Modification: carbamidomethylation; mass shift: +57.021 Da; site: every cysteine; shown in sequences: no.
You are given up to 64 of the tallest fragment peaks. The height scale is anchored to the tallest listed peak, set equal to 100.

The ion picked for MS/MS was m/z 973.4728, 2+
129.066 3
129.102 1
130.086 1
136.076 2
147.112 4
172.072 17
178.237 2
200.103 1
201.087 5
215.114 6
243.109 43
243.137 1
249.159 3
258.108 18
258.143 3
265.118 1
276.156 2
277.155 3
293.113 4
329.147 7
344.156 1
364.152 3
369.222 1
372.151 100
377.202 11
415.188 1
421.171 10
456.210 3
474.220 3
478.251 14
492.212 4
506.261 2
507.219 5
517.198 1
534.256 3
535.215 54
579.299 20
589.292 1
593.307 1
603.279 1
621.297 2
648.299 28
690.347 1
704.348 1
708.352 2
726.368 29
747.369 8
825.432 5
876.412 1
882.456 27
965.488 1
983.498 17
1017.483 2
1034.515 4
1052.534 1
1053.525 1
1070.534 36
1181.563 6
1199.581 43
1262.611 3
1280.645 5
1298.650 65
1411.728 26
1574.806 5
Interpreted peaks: 147.11 (y1); 276.16 (y2); 377.20 (y3); 478.25 (y4); 579.30 (y5); 726.37 (y6); 825.43 (y7); 882.46 (y8); 983.50 (y9); 1070.53 (y10); 1199.58 (y11); 1298.65 (y12); 1411.73 (y13); 1574.81 (y14); 172.07 (b2); 243.11 (b3); 372.15 (b4); 535.22 (b5); 648.30 (b6); 747.37 (b7); 876.41 (b8); 129.10 (y1-18); 130.09 (y1-17); 258.14 (y2-18); 708.35 (y6-18); 965.49 (y9-18); 1052.53 (y10-18); 1181.56 (y11-18); 1280.65 (y12-18); 517.20 (b5-18); 215.11 (a3); 344.16 (a4); 507.22 (a5); 129.07 (internal GA); 201.09 (internal AE); 249.16 (internal YI-28); 258.11 (internal GAE); 265.12 (internal EY-28); 277.16 (internal YI); 293.11 (internal EY); 364.15 (internal AEY); 421.17 (internal GAEY); 136.08 (Y immonium)
Possible identities:
1. (+43.01)-AGAEYIVESTGVFTTTEK (90%)
Formula: C85H132N20O32 | Theoretical neutral mass: 1944.9317 Da | Error: -0.3 ppm | Share of listed intensity explained: 94% | Bond coverage: 16 of 17 | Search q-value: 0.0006 | Measured neutral mass: 1944.931 Da | Residues the ladder does not order: A1-G2

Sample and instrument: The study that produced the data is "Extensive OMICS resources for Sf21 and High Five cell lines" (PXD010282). Organisms in this study: Spodoptera frugiperda and Trichoplusia ni. Sample details: strain: High Five; material: cells; extract: tryptic peptides, high pH reversed-phase prefractionated; method: MaxQuant Andromeda peak list, HCD FTMS. Protein cleavage by trypsin. Fragments with a clear isotope pattern were recalculated as singly charged ions.